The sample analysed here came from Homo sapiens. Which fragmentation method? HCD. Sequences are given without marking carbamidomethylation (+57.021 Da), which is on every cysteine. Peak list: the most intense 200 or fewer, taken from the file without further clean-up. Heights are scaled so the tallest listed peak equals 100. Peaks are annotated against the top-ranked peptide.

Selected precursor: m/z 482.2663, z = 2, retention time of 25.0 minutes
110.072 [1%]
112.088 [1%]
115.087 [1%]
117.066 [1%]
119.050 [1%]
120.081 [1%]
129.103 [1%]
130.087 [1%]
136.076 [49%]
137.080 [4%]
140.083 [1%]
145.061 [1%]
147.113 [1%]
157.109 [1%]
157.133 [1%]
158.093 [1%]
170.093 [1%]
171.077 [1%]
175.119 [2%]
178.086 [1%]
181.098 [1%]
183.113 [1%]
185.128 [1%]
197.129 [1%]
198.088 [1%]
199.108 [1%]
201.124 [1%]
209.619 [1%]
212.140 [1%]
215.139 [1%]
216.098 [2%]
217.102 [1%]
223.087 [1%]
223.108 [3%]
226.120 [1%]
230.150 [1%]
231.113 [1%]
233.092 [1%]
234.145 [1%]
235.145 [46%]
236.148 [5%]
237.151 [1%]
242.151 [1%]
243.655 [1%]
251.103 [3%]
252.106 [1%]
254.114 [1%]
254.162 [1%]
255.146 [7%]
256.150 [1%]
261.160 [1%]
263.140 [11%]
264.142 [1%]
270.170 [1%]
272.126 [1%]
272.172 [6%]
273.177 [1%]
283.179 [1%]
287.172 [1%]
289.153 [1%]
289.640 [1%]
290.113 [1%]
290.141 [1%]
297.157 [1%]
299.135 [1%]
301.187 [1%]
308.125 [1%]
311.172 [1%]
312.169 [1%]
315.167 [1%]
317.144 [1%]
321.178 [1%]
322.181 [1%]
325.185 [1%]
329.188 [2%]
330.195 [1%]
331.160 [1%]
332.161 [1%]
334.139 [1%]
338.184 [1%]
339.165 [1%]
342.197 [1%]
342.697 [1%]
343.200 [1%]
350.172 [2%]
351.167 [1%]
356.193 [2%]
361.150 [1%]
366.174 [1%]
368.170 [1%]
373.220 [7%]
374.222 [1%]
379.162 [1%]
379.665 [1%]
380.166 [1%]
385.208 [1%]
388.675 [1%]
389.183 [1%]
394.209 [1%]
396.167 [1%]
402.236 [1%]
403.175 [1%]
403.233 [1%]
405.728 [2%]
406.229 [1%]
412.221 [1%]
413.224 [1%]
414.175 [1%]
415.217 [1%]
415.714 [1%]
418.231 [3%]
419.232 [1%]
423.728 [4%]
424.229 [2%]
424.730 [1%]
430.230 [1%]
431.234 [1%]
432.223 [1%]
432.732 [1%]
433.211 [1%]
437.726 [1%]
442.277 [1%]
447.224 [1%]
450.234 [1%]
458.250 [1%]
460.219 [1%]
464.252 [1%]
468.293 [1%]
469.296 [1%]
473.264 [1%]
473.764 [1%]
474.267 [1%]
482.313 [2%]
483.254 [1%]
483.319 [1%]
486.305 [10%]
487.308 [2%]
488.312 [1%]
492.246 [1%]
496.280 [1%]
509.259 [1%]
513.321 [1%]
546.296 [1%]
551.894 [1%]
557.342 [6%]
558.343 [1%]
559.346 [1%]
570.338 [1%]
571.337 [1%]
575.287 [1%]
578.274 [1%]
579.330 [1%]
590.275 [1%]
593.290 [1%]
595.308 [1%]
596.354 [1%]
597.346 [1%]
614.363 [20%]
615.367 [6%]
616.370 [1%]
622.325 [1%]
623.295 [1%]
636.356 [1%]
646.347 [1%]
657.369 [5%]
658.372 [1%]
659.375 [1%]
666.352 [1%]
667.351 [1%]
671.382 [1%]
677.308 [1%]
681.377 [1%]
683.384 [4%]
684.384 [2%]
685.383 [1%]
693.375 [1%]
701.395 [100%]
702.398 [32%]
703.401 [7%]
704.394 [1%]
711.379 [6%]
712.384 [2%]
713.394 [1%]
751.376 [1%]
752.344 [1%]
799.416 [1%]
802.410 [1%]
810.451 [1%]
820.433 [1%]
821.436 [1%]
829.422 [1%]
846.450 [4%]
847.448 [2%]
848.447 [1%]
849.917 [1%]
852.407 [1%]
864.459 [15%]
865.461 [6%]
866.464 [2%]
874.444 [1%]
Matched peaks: 175.119 [y1 +R] | 272.172 [y2 +P] | 373.220 [y3 +T] | 486.305 [y4 +L] | 243.655 [y4 2+] | 557.342 [y5 +A] | 614.363 [y6 +G] | 701.395 [y7 +S] | 864.459 [y8 +Y] | 432.732 [y8 2+] | 263.140 [b2 +VY] | 350.172 [b3 +S] | 157.109 [y1-H2O] | 158.093 [y1-NH3] | 254.162 [y2-H2O] | 255.146 [y2-NH3] | 356.193 [y3-NH3] | 468.293 [y4-H2O] | 270.170 [y5-H2O 2+] | 596.354 [y6-H2O] | 683.384 [y7-H2O] | 342.197 [y7-H2O 2+] | 846.450 [y8-H2O] | 423.728 [y8-H2O 2+] | 332.161 [b3-H2O] | 389.183 [b4-H2O] | 460.219 [b5-H2O] | 235.145 [a2] | 473.264 [precursor-H2O 2+] | 117.066 [SG-CO internal] | 145.061 [SG internal] | 157.133 [AL-CO internal] | 181.098 [TP-H2O internal] | 185.128 [AL internal] | 197.129 [LT-H2O internal] | 198.088 [SGA-H2O internal] | 199.108 [TP internal] | 215.139 [LT internal] | 216.098 [SGA internal] | 223.108 [YS-CO internal] | 233.092 [YS-H2O internal] | 242.151 [GAL internal] | 251.103 [YS internal] | 290.113 [YSG-H2O internal] | 308.125 [YSG internal] | 343.200 [GALT internal] | 379.162 [YSGA internal] | 112.088 [Imm-R-NH3] | 136.076 [Imm-Y] | 137.080 [Imm-Y iso1] | 217.102 [SGA internal iso1] | 236.148 [a2 iso1] | 237.151 [a2 iso2] | 252.106 [YS internal iso1] | 256.150 [y2-NH3 iso1] | 264.142 [b2 iso1] | 273.177 [y2 iso1] | 342.697 [y7-H2O 2+ iso1] | 374.222 [y3 iso1] | 380.166 [YSGA internal iso1] | 424.229 [y8-H2O 2+ iso1] | 424.730 [y8-H2O 2+ iso2] | 469.296 [y4-H2O iso1] | 473.764 [precursor-H2O 2+ iso1] | 474.267 [precursor-H2O 2+ iso2] | 487.308 [y4 iso1] | 488.312 [y4 iso2] | 558.343 [y5 iso1] | 559.346 [y5 iso2] | 615.367 [y6 iso1] | 616.370 [y6 iso2] | 684.384 [y7-H2O iso1] | 685.383 [y7-H2O iso2] | 702.398 [y7 iso1] | 703.401 [y7 iso2] | 847.448 [y8-H2O iso1] | 848.447 [y8-H2O iso2] | 865.461 [y8 iso1] | 866.464 [y8 iso2]
Plausible peptides:
#1 VYSGALTPR (very strong)
PTMs: none; Monoisotopic mass: 962.5185 Da; Intensity explained: 87%; Cleavages seen: 8 of 8; Protein match: Transmembrane protease serine 5 (TMPRSS5, Q9H3S3); Location: 379-387; Observed mass: 962.518 Da